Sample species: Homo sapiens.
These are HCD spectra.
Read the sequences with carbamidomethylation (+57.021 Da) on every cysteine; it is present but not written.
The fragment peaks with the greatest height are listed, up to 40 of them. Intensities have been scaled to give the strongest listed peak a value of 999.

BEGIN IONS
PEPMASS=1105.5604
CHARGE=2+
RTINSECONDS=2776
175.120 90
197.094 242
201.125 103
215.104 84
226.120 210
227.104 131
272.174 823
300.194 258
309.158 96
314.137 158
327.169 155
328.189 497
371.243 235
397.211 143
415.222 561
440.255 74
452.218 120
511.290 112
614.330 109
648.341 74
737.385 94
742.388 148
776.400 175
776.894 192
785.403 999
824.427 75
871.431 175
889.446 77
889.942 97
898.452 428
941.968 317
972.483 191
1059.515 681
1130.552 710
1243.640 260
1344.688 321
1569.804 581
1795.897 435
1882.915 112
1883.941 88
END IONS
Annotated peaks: 175.120 y(1); 197.094 b(2)-H2O; 201.125 int. IS; 215.104 b(2); 226.120 int. PQ; 227.104 int. PE; 272.174 y(2); 300.194 a(3); 309.158 int. PQT-H2O; 314.137 int. SPE; 327.169 int. PQT; 328.189 b(3); 371.243 y(3); 397.211 b(4)-H2O; 415.222 b(4); 440.255 int. PQTL; 452.218 int. PEPQ; 511.290 int. PQTLA; 614.330 y(5); 742.388 y(6); 776.400 y(14)-H2O 2+; 776.894 y(14)-NH3 2+; 785.403 y(14) 2+; 871.431 y(7); 889.446 y(16)-H2O 2+; 889.942 y(16)-NH3 2+; 898.452 y(16) 2+; 941.968 y(17) 2+; 972.483 y(8); 1059.515 y(9); 1130.552 y(10); 1243.640 y(11); 1344.688 y(12); 1569.804 y(14); 1795.897 y(16); 1882.915 y(17)
What it could be:
1. (ac)-TAISPEPQTLASTEQNEVPR (prob. 99%)
Modifications: acetylation on the N-terminus | Precursor mass error: +9.0 ppm | Bonds covered: 15 of 19 | Species: Homo sapiens | Observed mass: 2209.106 Da | Order not shown by the fragments: T1-A2, P5-E6, P7-Q8, N16-E17